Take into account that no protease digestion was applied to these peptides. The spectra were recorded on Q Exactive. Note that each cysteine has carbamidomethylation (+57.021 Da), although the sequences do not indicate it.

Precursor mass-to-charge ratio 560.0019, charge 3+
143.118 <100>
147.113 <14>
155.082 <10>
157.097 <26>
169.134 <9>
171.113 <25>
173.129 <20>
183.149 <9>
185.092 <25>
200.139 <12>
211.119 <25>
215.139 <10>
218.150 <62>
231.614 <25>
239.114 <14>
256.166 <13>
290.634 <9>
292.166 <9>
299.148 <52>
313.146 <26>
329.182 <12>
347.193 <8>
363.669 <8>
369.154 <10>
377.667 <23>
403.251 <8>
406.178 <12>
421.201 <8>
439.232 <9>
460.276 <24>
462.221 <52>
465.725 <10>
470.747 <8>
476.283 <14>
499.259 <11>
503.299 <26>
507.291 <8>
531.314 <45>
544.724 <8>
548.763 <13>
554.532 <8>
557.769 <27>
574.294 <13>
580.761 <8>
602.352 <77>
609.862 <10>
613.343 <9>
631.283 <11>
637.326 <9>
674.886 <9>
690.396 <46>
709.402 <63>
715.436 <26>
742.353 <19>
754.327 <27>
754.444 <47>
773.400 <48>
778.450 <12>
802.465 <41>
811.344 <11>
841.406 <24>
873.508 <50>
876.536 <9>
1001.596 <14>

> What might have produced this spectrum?
AVKSKYKASIAALEAK
Estimated confidence: 0.99

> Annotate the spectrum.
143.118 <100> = a2
147.113 <14> = y1
155.082 <10> = ?
157.097 <26> = ?
169.134 <9> = ?
171.113 <25> = b2
173.129 <20> = ?
183.149 <9> = ?
185.092 <25> = ?
200.139 <12> = y2-H2O
211.119 <25> = ?
215.139 <10> = ?
218.150 <62> = y2
231.614 <25> = ?
239.114 <14> = ?
256.166 <13> = int IAA
290.634 <9> = ?
292.166 <9> = int KY
299.148 <52> = ?
313.146 <26> = ?
329.182 <12> = y3-H2O
347.193 <8> = y3
363.669 <8> = ?
369.154 <10> = ?
377.667 <23> = ?
403.251 <8> = b7^2
406.178 <12> = ?
421.201 <8> = ?
439.232 <9> = ?
460.276 <24> = y4
462.221 <52> = ?
465.725 <10> = ?
470.747 <8> = ?
476.283 <14> = ?
499.259 <11> = ?
503.299 <26> = y14^3
507.291 <8> = int KSKY
531.314 <45> = y5
544.724 <8> = ?
548.763 <13> = ?
554.532 <8> = ?
557.769 <27> = ?
574.294 <13> = ?
580.761 <8> = ?
602.352 <77> = y6
609.862 <10> = b12^2
613.343 <9> = ?
631.283 <11> = ?
637.326 <9> = ?
674.886 <9> = ?
690.396 <46> = y13^2
709.402 <63> = ?
715.436 <26> = y7
742.353 <19> = ?
754.327 <27> = ?
754.444 <47> = y14^2
773.400 <48> = ?
778.450 <12> = ?
802.465 <41> = y8
811.344 <11> = ?
841.406 <24> = ?
873.508 <50> = y9
876.536 <9> = b8
1001.596 <14> = y10